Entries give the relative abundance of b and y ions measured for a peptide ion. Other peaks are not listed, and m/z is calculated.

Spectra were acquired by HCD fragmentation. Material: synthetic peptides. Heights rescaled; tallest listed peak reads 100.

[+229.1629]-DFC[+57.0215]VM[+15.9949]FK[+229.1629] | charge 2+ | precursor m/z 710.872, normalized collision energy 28
pico 345.197 intens. 100 [b1+]
pico 376.276 intens. 39 [y1+]
pico 492.266 intens. 32 [b2+]
pico 523.344 intens. 41 [y2+]
pico 652.296 intens. 49 [b3+]
pico 670.380 intens. 42 [y3+]
pico 751.365 intens. 42 [b4+]
pico 769.448 intens. 18 [y4+]
pico 898.400 intens. 17 [b5+]
pico 929.479 intens. 16 [y5+]
pico 1045.468 intens. 12 [b6+]
pico 1076.547 intens. 21 [y6+]

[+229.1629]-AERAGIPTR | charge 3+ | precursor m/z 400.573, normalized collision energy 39
pico 175.119 intens. 100 [y1+]
pico 187.113 intens. 7 [y3++]
pico 276.167 intens. 7 [y2+]
pico 293.679 intens. 14 [b3++]
pico 301.207 intens. 10 [b1+]
pico 329.198 intens. 7 [b4++]
pico 357.708 intens. 18 [b5++]
pico 373.219 intens. 54 [y3+]
pico 385.735 intens. 12 [y7++]
pico 414.250 intens. 34 [b6++]
pico 430.250 intens. 15 [b2+]
pico 450.257 intens. 5 [y8++]
pico 462.777 intens. 5 [b7++]
pico 513.301 intens. 11 [b8++]
pico 543.325 intens. 18 [y5+]
pico 614.362 intens. 20 [y6+]

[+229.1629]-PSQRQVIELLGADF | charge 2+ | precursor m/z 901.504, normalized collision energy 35
pico 166.086 intens. 7 [y1+]
pico 281.113 intens. 13 [y2+]
pico 409.172 intens. 3 [y4+]
pico 519.817 intens. 13 [b7++]
pico 542.314 intens. 3 [b3+]
pico 584.338 intens. 100 [b8++]
pico 640.880 intens. 66 [b9++]
pico 697.422 intens. 38 [b10++]
pico 698.415 intens. 11 [b4+]
pico 725.933 intens. 45 [b11++]
pico 761.451 intens. 17 [b12++]
pico 818.965 intens. 60 [b13++]
pico 925.542 intens. 4 [b6+]
pico 1038.626 intens. 5 [b7+]
pico 1167.668 intens. 18 [b8+]
pico 1280.752 intens. 7 [b9+]
pico 1450.858 intens. 4 [b11+]

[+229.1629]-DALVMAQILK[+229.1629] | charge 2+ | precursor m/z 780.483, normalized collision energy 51
pico 345.197 intens. 100 [b1+]
pico 376.276 intens. 17 [y1+]
pico 416.234 intens. 98 [b2+]
pico 489.360 intens. 10 [y2+]
pico 529.318 intens. 82 [b3+]
pico 602.444 intens. 2 [y3+]
pico 628.387 intens. 43 [b4+]
pico 759.427 intens. 15 [b5+]
pico 830.464 intens. 5 [b6+]
pico 958.523 intens. 1 [b7+]

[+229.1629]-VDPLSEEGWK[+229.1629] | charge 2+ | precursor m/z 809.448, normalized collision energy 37
pico 329.239 intens. 21 [b1+]
pico 376.276 intens. 25 [y1+]
pico 444.266 intens. 100 [b2+]
pico 541.318 intens. 4 [b3+]
pico 562.355 intens. 10 [y2+]
pico 619.377 intens. 23 [y3+]
pico 654.402 intens. 7 [b4+]
pico 741.434 intens. 4 [b5+]
pico 748.419 intens. 11 [y4+]
pico 870.477 intens. 6 [b6+]
pico 877.462 intens. 6 [y5+]
pico 964.494 intens. 14 [y6+]
pico 999.520 intens. 6 [b7+]
pico 1056.541 intens. 6 [b8+]
pico 1077.578 intens. 3 [y7+]
pico 1174.631 intens. 41 [y8+]
pico 1242.620 intens. 2 [b9+]
pico 1289.657 intens. 7 [y9+]

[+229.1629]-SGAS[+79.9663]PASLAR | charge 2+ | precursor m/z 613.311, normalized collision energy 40
pico 175.119 intens. 83 [y1+]
pico 246.156 intens. 10 [y2+]
pico 317.202 intens. 17 [b1+]
pico 359.240 intens. 9 [y3+]
pico 374.224 intens. 15 [b2+]
pico 445.261 intens. 23 [b3+]
pico 446.272 intens. 16 [y4+]
pico 517.309 intens. 3 [y5+]
pico 612.259 intens. 3 [b4+]
pico 614.362 intens. 100 [y6+]
pico 780.349 intens. 2 [b6+]
pico 1051.502 intens. 2 [b9+]

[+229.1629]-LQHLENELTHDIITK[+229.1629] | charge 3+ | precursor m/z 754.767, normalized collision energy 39
pico 304.690 intens. 19 [b3++]
pico 343.254 intens. 23 [b1+]
pico 361.232 intens. 11 [b4++]
pico 376.276 intens. 68 [y1+]
pico 425.753 intens. 18 [b5++]
pico 471.313 intens. 39 [b2+]
pico 477.323 intens. 100 [y2+]
pico 478.292 intens. 17 [y6++]
pico 482.774 intens. 38 [b6++]
pico 547.296 intens. 78 [b7++]
pico 590.407 intens. 86 [y3+]
pico 603.838 intens. 9 [b8++]
pico 608.372 intens. 45 [b3+]
pico 654.361 intens. 4 [b9++]
pico 703.492 intens. 65 [y4+]
pico 721.456 intens. 19 [b4+]
pico 780.404 intens. 50 [b11++]
pico 818.518 intens. 66 [y5+]
pico 836.946 intens. 10 [b12++]
pico 850.498 intens. 19 [b5+]
pico 896.494 intens. 4 [y13++]
pico 955.577 intens. 25 [y6+]
pico 964.541 intens. 15 [b6+]
pico 1056.625 intens. 13 [y7+]
pico 1093.584 intens. 21 [b7+]
pico 1206.668 intens. 11 [b8+]
pico 1307.716 intens. 7 [b9+]

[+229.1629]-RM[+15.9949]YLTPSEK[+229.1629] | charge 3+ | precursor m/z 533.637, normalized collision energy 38
pico 193.639 intens. 6 [b1++]
pico 267.157 intens. 3 [b2++]
pico 345.205 intens. 39 [y4++]
pico 348.689 intens. 5 [b3++]
pico 376.276 intens. 23 [y1+]
pico 386.271 intens. 3 [b1+]
pico 395.729 intens. 4 [y5++]
pico 405.231 intens. 6 [b4++]
pico 452.271 intens. 2 [y6++]
pico 455.755 intens. 10 [b5++]
pico 505.318 intens. 23 [y2+]
pico 533.307 intens. 11 [b2+]
pico 592.350 intens. 43 [y3+]
pico 612.318 intens. 2 [b8++]
pico 689.403 intens. 100 [y4+]
pico 790.451 intens. 9 [y5+]
pico 809.454 intens. 2 [b4+]
pico 903.535 intens. 1 [y6+]
pico 910.502 intens. 3 [b5+]
pico 1066.598 intens. 2 [y7+]

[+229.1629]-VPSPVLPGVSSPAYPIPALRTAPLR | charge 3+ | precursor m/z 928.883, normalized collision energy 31
pico 175.119 intens. 4 [y1+]
pico 329.239 intens. 42 [b1+]
pico 497.811 intens. 1 [y9++]
pico 513.323 intens. 3 [b3+]
pico 602.880 intens. 2 [y11++]
pico 684.411 intens. 1 [y12++]
pico 709.445 intens. 4 [b5+]
pico 768.456 intens. 4 [y14++]
pico 811.972 intens. 1 [y15++]
pico 822.529 intens. 10 [b6+]
pico 855.489 intens. 2 [y16++]
pico 982.060 intens. 19 [y19++]
pico 994.616 intens. 1 [y9+]
pico 1038.602 intens. 4 [y20++]
pico 1075.671 intens. 1 [b9+]
pico 1136.662 intens. 8 [y22++]
pico 1162.703 intens. 1 [b10+]
pico 1180.178 intens. 3 [y23++]
pico 1204.752 intens. 3 [y11+]
pico 1228.705 intens. 100 [y24++]
pico 1249.735 intens. 2 [b11+]
pico 1305.765 intens. 3 [b24++]

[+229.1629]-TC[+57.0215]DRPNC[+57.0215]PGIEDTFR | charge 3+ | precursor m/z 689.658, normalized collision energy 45
pico 175.119 intens. 100 [y1+]
pico 322.187 intens. 16 [y2+]
pico 331.218 intens. 24 [b1+]
pico 381.692 intens. 6 [b4++]
pico 423.235 intens. 87 [y3+]
pico 487.240 intens. 11 [b6++]
pico 491.249 intens. 17 [b2+]
pico 538.262 intens. 19 [y4+]
pico 567.255 intens. 17 [b7++]
pico 606.275 intens. 58 [b3+]
pico 615.781 intens. 5 [b8++]
pico 644.292 intens. 37 [b9++]
pico 667.305 intens. 13 [y5+]
pico 700.834 intens. 5 [b10++]
pico 731.349 intens. 4 [y12++]
pico 762.377 intens. 4 [b4+]
pico 765.356 intens. 7 [b11++]
pico 780.389 intens. 7 [y6+]
pico 822.869 intens. 13 [b12++]
pico 837.410 intens. 21 [y7+]
pico 934.463 intens. 37 [y8+]
pico 973.472 intens. 4 [b6+]
pico 1094.494 intens. 5 [y9+]
pico 1208.536 intens. 5 [y10+]
pico 1287.577 intens. 4 [b9+]
pico 1305.589 intens. 14 [y11+]

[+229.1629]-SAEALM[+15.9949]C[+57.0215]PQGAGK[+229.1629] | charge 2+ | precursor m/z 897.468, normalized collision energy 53
pico 317.202 intens. 62 [b1+]
pico 376.276 intens. 12 [y1+]
pico 388.239 intens. 47 [b2+]
pico 433.297 intens. 16 [y2+]
pico 504.334 intens. 6 [y3+]
pico 517.282 intens. 100 [b3+]
pico 561.356 intens. 12 [y4+]
pico 588.319 intens. 48 [b4+]
pico 689.414 intens. 2 [y5+]
pico 701.403 intens. 11 [b5+]
pico 786.467 intens. 5 [y6+]

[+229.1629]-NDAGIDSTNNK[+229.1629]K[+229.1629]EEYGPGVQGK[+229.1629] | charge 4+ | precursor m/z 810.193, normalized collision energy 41
pico 344.213 intens. 25 [b1+]
pico 376.276 intens. 38 [y1+]
pico 407.753 intens. 8 [y6++]
pico 433.297 intens. 78 [y2+]
pico 459.240 intens. 100 [b2+]
pico 530.277 intens. 20 [b3+]
pico 561.356 intens. 61 [y3+]
pico 587.299 intens. 36 [b4+]
pico 649.369 intens. 3 [b12+++]
pico 660.424 intens. 16 [y4+]
pico 692.383 intens. 12 [b13+++]
pico 700.383 intens. 19 [b5+]
pico 717.446 intens. 22 [y5+]
pico 735.397 intens. 15 [b14+++]
pico 789.751 intens. 10 [b15+++]
pico 794.920 intens. 8 [b11++]
pico 808.455 intens. 11 [y16+++]
pico 808.759 intens. 19 [b16+++]
pico 814.498 intens. 39 [y6+]
pico 825.467 intens. 7 [y11++]
pico 860.117 intens. 6 [b18+++]
pico 871.520 intens. 45 [y7+]
pico 893.139 intens. 4 [b19+++]
pico 902.442 intens. 8 [b7+]
pico 973.549 intens. 6 [b12++]
pico 1034.583 intens. 16 [y8+]
pico 1102.592 intens. 4 [b14++]
pico 1117.532 intens. 7 [b9+]
pico 1163.626 intens. 8 [y9+]
pico 1212.634 intens. 9 [b16++]
pico 1231.575 intens. 6 [b10+]
pico 1261.161 intens. 3 [b17++]
pico 1292.668 intens. 7 [y10+]

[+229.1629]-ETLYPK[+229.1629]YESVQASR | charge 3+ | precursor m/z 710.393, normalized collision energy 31
pico 175.119 intens. 38 [y1+]
pico 262.151 intens. 4 [y2+]
pico 333.188 intens. 6 [y3+]
pico 359.213 intens. 36 [b1+]
pico 460.260 intens. 23 [b2+]
pico 560.315 intens. 3 [y5+]
pico 573.345 intens. 41 [b3+]
pico 595.863 intens. 35 [b6++]
pico 647.347 intens. 35 [y6+]
pico 677.395 intens. 17 [b7++]
pico 697.385 intens. 100 [y10++]
pico 736.408 intens. 58 [b4+]
pico 741.916 intens. 50 [b8++]
pico 778.917 intens. 37 [y11++]
pico 785.432 intens. 36 [b9++]
pico 834.966 intens. 32 [b10++]
pico 835.459 intens. 48 [y12++]
pico 885.983 intens. 46 [y13++]
pico 898.995 intens. 47 [b11++]
pico 934.514 intens. 24 [b12++]
pico 939.453 intens. 22 [y8+]
pico 978.030 intens. 45 [b13++]
pico 1393.764 intens. 23 [y10+]

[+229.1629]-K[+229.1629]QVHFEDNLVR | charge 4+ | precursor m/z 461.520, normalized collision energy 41
pico 175.119 intens. 46 [y1+]
pico 274.187 intens. 15 [y2+]
pico 294.218 intens. 20 [b1++]
pico 317.876 intens. 5 [b4+++]
pico 358.247 intens. 100 [b2++]
pico 387.271 intens. 10 [y3+]
pico 407.781 intens. 79 [b3++]
pico 409.913 intens. 2 [b6+++]
pico 448.255 intens. 4 [b7+++]
pico 476.311 intens. 50 [b4++]
pico 486.270 intens. 1 [b8+++]
pico 501.314 intens. 30 [y4+]
pico 549.845 intens. 3 [b5++]
pico 587.428 intens. 7 [b1+]
pico 614.366 intens. 2 [b6++]
pico 616.341 intens. 24 [y5+]
pico 671.880 intens. 5 [b7++]
pico 715.487 intens. 10 [b2+]
pico 728.901 intens. 3 [b8++]
pico 745.384 intens. 19 [y6+]
pico 814.555 intens. 6 [b3+]
pico 892.452 intens. 11 [y7+]
pico 1029.511 intens. 2 [y8+]